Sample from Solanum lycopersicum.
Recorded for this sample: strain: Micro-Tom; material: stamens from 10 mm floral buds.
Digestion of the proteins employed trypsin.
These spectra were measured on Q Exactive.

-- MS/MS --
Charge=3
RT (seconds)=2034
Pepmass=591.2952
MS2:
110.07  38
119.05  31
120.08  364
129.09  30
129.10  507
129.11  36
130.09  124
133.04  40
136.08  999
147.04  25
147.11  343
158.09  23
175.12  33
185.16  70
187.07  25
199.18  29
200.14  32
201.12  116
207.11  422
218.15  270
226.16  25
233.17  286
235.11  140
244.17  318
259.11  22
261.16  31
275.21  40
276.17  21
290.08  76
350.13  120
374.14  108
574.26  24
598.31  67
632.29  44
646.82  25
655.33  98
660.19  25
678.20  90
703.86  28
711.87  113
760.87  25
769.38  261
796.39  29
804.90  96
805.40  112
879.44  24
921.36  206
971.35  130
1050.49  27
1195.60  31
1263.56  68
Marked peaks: {"F immonium": 120.08, "y1-H2O": 129.10, "R immonium": 129.11, "y1-NH3": 130.09, "Y immonium": 136.08, "y1": 147.11, "int. AD": 187.07, "a2": 207.11, "b2": 235.11, "y2": 275.21, "int. FK": 276.17, "b3": 350.13, "y10++": 598.31, "y11-NH3++": 646.82, "y11++": 655.33, "y12++": 711.87, "y13-NH3++": 760.87, "y13++": 769.38, "y14-NH3++": 796.39, "y14++": 804.90, "y14++ M+1": 805.40, "y10": 1195.60}
Call: YADLNGNTDRETFKK
ID confidence: fairly confident
Modifications: none
Chemical formula: C76H118N22O27
Calculated mass: 1770.8537 Da
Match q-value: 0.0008
Source protein: Indole-3-acetic acid-amido synthetase GH3.6 (GH3-15, A0A3Q7J1F6)
Position in protein: 53-67
Species: Solanum lycopersicum